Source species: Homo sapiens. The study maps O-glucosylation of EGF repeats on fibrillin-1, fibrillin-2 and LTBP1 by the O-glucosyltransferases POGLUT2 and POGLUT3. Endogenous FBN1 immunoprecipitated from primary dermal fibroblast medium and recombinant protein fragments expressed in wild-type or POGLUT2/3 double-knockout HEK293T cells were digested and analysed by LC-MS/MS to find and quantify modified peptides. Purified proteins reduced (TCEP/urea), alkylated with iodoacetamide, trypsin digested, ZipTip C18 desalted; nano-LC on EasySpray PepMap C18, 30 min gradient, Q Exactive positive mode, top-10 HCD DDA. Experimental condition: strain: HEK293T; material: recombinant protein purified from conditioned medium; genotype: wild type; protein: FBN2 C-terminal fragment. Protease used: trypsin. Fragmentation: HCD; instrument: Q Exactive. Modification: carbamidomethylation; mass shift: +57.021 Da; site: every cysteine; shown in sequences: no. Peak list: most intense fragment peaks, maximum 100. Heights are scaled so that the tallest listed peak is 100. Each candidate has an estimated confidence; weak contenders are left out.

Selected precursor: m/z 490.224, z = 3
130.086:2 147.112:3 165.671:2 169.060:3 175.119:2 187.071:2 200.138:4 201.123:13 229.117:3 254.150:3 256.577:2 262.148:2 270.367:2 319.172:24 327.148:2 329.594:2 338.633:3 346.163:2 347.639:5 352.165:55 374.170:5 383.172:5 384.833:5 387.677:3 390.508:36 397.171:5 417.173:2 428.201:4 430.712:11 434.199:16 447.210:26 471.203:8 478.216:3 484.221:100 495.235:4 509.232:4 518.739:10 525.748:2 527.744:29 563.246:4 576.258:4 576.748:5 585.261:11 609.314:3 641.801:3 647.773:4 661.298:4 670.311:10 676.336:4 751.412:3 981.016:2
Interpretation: none found